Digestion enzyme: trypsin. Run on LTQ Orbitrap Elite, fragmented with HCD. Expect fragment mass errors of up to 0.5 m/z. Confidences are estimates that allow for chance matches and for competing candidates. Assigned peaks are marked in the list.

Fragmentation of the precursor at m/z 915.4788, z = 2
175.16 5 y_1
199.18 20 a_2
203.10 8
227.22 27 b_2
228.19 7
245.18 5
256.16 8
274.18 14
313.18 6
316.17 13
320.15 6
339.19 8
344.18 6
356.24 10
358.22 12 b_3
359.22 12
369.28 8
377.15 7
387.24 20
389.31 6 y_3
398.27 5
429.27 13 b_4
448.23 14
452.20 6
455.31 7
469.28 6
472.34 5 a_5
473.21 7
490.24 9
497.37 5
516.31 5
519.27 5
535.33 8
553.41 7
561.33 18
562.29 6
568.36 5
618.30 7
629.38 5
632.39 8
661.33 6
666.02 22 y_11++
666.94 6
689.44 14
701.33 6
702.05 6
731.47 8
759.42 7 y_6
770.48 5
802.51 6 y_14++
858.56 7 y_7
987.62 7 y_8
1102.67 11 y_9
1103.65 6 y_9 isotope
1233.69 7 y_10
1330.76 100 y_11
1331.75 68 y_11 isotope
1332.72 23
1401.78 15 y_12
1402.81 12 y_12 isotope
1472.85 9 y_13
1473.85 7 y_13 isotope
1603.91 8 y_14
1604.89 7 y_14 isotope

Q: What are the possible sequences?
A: IIMAAPMDEVQLETLR (0.99)

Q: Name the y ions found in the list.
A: y1, y3, y6, y7, y8, y9, y10, y11, y12, y13 and y14.